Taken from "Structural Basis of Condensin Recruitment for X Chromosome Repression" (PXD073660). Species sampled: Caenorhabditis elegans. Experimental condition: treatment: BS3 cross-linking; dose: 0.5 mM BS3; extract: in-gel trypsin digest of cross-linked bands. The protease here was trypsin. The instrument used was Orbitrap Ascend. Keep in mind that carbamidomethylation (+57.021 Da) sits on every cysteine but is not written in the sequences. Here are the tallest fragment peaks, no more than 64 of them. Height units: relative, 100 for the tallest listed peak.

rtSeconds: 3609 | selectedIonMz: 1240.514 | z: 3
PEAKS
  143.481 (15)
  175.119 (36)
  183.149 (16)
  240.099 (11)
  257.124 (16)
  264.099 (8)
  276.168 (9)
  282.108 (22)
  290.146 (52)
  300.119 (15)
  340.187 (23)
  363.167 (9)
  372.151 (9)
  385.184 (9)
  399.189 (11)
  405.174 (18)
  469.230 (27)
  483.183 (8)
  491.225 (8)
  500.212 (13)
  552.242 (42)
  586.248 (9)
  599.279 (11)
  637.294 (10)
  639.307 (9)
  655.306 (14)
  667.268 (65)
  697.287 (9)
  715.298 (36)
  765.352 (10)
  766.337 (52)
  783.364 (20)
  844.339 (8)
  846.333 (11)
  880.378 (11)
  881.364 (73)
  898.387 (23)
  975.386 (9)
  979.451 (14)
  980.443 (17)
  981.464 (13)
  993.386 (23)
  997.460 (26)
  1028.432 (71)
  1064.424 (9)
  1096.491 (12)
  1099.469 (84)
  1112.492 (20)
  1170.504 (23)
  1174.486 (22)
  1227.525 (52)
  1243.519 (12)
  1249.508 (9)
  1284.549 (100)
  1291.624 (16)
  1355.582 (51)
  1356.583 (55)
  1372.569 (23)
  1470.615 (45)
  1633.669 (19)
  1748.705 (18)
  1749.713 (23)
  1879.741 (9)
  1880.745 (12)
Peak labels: 175.119 y1; 257.124 int. QQ; 282.108 b2-H2O; 290.146 y2; 300.119 b2; 340.187 int. EPI; 372.151 int. QQD; 385.184 int. QQQ; 399.189 b3; 405.174 y3; 469.230 int. EPIE; 500.212 int. QQQD; 552.242 y4; 637.294 b5-H2O; 655.306 b5; 667.268 y5; 715.298 int. PIEEMD; 765.352 b6-H2O; 766.337 y6; 783.364 b6; 880.378 b7-H2O; 881.364 y7; 898.387 b7; 979.451 b8-H2O; 997.460 b8; 1028.432 y8; 1099.469 y9; 1112.492 b9; 1170.504 y10; 1174.486 y21^2; 1227.525 y11; 1243.519 b10; 1284.549 y12; 1355.582 y13; 1356.583 y13+i; 1372.569 b11; 1470.615 y14; 1633.669 y15; 1748.705 y16; 1749.713 y16+i; 1879.741 y17; 1880.745 y17+i
Peptide call: [+42.0106]-EQVQQQDVDMEPIEEMDYDAGGAAFDVDFDDR
Confidence: 60%